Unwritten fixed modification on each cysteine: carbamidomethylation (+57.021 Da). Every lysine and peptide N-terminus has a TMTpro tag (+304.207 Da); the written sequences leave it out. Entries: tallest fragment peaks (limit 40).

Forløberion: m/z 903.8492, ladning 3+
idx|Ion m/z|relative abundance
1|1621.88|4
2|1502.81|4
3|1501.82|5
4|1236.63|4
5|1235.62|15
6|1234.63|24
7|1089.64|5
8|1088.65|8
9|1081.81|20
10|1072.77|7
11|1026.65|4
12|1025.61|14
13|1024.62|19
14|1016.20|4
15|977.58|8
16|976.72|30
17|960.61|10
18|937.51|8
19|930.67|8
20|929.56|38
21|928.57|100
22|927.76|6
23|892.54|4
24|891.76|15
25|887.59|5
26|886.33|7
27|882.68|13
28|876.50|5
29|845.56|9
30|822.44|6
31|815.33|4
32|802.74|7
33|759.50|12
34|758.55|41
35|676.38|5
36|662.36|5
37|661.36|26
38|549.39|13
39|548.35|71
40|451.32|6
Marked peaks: {"451.32": "y1 +K", "548.35": "y2 +P", "758.55": "y4 +PL", "845.56": "y5 +S", "960.61": "y6 +D", "1088.65": "y7 +Q", "891.76": "y14^2", "661.36": "b4", "815.33": "b6 +PG", "928.57": "b7 +I", "1621.88": "b14", "1081.81": "b19^2", "882.68": "y14-H2O^2", "1072.77": "b19-H2O^2", "976.72": "y16^2 or b17^2", "549.39": "y2 M+1", "662.36": "b4 M+1", "759.50": "y4 M+1", "929.56": "b7 M+1", "1089.64": "y7 M+1"}
Rank 1: VDAAPGIPPAVESIQDSPLPK
Match confidence: very high, 99%
Mods: only the fixed ones
Chemical formula: C110[13C]14H203N25[15N]4O37
Monoisotopic mass: 2708.5246 Da
Mass error: +0.4 ppm
Bond coverage: 9 of 20
Source protein: Tubulin-specific chaperone C (TBCC, Q15814)
Protein positions: 152-172
Organism: Homo sapiens
Observed mass: 2708.526 Da

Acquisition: Species of origin: Homo sapiens. Recorded for this sample: material: retina (macular punch inferior to fovea); mixed in multiplex: post-mortem interval 12 h and 18 h, 7 donors; fraction: high pH fraction 24% acetonitrile. Digested with trypsin. Recorded with CID fragmentation (instrument: Orbitrap Eclipse). Low-resolution MS/MS; allow 0.5 m/z on fragment masses.